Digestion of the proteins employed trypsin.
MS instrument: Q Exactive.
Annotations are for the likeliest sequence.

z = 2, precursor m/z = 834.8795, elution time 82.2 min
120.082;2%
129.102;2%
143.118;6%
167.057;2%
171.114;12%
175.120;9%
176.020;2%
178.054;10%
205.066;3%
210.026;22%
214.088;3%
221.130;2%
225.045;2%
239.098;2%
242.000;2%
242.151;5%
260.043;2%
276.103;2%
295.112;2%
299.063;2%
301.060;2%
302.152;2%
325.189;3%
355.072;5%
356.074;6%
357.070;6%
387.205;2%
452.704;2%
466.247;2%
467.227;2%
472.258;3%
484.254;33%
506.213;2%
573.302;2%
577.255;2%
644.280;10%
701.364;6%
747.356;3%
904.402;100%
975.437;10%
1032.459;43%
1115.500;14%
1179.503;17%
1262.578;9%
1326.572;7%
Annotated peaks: 120.082 = F immonium, 143.118 = a2, 171.114 = b2, 175.120 = y1, 205.066 = internal M[+15.9949]G, 242.151 = b3, 276.103 = internal M[+15.9949]GA, 295.112 = internal FM[+15.9949], 325.189 = b4-18, 387.205 = y3, 452.704 = y7^2, 466.247 = y4-18, 467.227 = y4-17, 472.258 = b5-18, 484.254 = y4, 573.302 = b6-64, 644.280 = y5, 701.364 = b8-64, 747.356 = b8-18, 904.402 = y7, 975.437 = y8, 1032.459 = y9, 1115.500 = y10-64, 1179.503 = y10, 1326.572 = y11
Proposed sequence: GLATFM[+15.9949]GAPYC[+57.0215]PPDR
Confidence in the match: 99%
Also possible: none
Mods: oxidation on M6 and carbamidomethylation on C11
Chemical formula: C73H109N19O22S2
Theoretical neutral mass: 1667.7436 Da
Share of listed intensity explained: 78%
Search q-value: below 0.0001
Stretches of unproven order: G1-L2, P9-Y10, P13-D14